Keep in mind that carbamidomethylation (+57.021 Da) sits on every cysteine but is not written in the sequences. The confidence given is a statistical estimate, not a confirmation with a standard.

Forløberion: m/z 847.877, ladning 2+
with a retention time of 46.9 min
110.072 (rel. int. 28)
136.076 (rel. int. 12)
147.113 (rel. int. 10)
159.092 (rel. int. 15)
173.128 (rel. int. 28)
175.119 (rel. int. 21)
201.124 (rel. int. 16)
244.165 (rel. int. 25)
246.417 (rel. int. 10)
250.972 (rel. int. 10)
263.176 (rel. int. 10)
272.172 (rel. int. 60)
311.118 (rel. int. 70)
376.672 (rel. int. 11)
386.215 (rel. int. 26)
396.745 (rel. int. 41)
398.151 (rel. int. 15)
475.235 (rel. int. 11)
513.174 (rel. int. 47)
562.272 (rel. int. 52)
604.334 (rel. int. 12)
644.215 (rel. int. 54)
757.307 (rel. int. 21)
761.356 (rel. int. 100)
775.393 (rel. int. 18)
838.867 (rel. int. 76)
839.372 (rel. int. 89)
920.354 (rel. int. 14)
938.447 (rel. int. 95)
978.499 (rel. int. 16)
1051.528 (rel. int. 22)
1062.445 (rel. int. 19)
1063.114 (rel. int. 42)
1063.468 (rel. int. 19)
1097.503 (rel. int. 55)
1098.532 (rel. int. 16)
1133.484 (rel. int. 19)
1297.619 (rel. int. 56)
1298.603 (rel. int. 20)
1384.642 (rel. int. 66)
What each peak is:
175.119: y1 +R
475.235: y3 +WN
562.272: y4 +S
775.393: y6 +NV
938.447: y7 +Y
1051.528: y8 +I
1297.619: y10 +DM
1384.642: y11 +S
761.356: y12²⁺ +H
311.118: b2 +[Acetyl]-MH
398.151: b3 +S
513.174: b4 +D
644.215: b5 +M
757.307: b6 +I
920.354: b7 +Y
1133.484: b9 +NV
838.867: precursor-H2O²⁺
839.372: precursor-NH3²⁺
110.072: Imm-H
136.076: Imm-Y
159.092: Imm-W
Putative peptide: [Acetyl]-MHSDMIYNVSWNR 0.99
Calculated monoisotopic mass: 1693.7341 Da
Bonds covered: 10 of 12
Precursor neutral mass: 1693.739 Da
Order taken from the database: N8-V9, W11-N12

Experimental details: Sample species: Homo sapiens. Tandem mass spectra were obtained by HCD.